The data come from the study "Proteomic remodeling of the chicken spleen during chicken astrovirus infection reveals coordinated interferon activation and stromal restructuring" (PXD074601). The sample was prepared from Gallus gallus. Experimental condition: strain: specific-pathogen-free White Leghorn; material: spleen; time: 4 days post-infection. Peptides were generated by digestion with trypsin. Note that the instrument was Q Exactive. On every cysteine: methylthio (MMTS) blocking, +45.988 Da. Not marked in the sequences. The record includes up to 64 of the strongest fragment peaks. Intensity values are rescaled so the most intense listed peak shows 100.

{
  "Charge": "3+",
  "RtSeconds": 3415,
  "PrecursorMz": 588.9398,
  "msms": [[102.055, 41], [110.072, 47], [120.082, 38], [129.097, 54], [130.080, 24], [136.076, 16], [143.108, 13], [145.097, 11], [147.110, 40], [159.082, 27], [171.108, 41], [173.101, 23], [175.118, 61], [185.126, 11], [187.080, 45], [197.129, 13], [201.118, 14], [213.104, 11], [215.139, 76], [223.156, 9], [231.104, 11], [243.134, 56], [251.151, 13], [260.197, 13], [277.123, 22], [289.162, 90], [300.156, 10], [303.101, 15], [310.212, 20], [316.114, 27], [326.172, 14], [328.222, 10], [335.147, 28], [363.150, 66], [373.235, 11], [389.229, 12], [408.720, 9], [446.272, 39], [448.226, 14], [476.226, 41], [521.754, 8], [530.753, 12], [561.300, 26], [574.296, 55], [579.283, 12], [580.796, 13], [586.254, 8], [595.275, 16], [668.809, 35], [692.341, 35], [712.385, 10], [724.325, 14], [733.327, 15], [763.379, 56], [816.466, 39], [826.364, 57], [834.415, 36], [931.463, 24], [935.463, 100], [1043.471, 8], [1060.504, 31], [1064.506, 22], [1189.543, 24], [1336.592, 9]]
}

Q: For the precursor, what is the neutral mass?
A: 1763.798 Da; that is (m/z − 1.00728) times 3.

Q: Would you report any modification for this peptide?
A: The answer is no.

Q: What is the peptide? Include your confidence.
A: IGEEFEEDNKGLDNR
Est. probability: 99%

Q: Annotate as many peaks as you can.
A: 102.055: E immonium, 120.082: F immonium, 175.118: y1, 289.162: y2, 300.156: b3, 316.114: int(GEE), 408.720: y7^2, 521.754: y9-18^2, 530.753: y9^2, 574.296: y5, 595.275: y10^2, 668.809: y11^2, 724.325: y12-18^2, 733.327: y12^2, 826.364: y14^2, 931.463: y8, 1043.471: y9-17, 1060.504: y9, 1189.543: y10, 1336.592: y11

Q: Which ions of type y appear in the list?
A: y1, y2, y5, y7, y8, y9, y10, y11, y12 and y14.

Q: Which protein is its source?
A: Nicotinamide nucleotide adenylyltransferase 1 (NMNAT1, A0A8V0Z6W5), residues 266 to 280.

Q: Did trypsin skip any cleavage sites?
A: The enzyme failed to cut after K10, giving a count of 1.

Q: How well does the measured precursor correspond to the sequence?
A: The computed m/z is 588.9394; the error is therefore +0.8 ppm.